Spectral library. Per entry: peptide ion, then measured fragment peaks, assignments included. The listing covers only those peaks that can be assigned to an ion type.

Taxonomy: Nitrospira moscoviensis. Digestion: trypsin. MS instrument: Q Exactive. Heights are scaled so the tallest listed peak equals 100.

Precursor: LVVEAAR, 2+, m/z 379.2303
72.081 80 Imm-V
84.045 20 Imm-E-18
86.097 100 Imm-L/I
102.055 6 Imm-E
112.087 15 Imm-R-17
175.118 42 y(1)
185.164 34 a(2)
213.159 11 b(2)
446.234 12 y(4)
545.301 27 y(5)
644.371 7 y(6)
Match probability: 90%

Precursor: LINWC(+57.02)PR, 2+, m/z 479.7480
70.066 11 Imm-P
86.097 100 Imm-L/I
87.055 3 Imm-N
112.087 1 Imm-R-17
133.042 2 Imm-C(cam)
159.091 2 Imm-W
175.118 4 y(1)
199.180 48 a(2)
227.174 8 b(2)
228.134 2 internal IN
255.144 7 y(2)-17
272.170 10 y(2)
301.129 4 y(4)-17^2
341.217 1 b(3)
415.173 3 y(3)-17
432.199 7 y(3)
461.156 3 internal NWC(+57.02)
618.279 9 y(4)
715.296 5 y(5)-17
732.320 34 y(5)
845.401 4 y(6)
Match probability: 99%

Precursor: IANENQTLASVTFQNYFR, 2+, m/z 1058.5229
157.133 12 a(2)
175.119 17 y(1)
185.128 14 b(2)
226.082 17 internal NE-18
244.092 18 internal NE
299.172 11 b(3)
358.133 15 internal NEN
485.245 15 y(3)
599.292 20 y(4)
653.291 13 b(6)-17
727.339 18 y(5)
874.417 24 y(6)
975.459 69 y(7)
1074.536 24 y(8)
1161.553 61 y(9)
1232.599 100 y(10)
1345.678 46 y(11)
1446.736 56 y(12)
1688.826 32 y(14)
Match probability: 99%

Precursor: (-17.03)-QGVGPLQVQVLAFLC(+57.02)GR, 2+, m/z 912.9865
127.086 9 internal GP-28
155.080 21 internal GP
175.118 18 y(1)
183.149 38 internal PL-28
211.143 19 internal PL
228.132 11 internal QV
232.140 17 y(2)
268.128 9 b(3)
325.149 68 b(4)
339.201 44 internal PLQ
375.141 7 y(3)-17
392.169 32 y(3)
394.206 35 a(5)
396.224 22 internal GPLQ
422.202 37 b(5)
505.254 30 y(4)
507.292 69 a(6)
535.286 56 b(6)
652.324 44 y(5)
663.341 15 b(7)
723.361 45 y(6)
762.416 23 b(8)
836.442 54 y(7)
935.505 37 y(8)
1046.531 13 y(9)-17
1063.566 100 y(9)
1162.631 63 y(10)
1273.672 11 y(11)-17
1290.697 44 y(11)
Match probability: 99%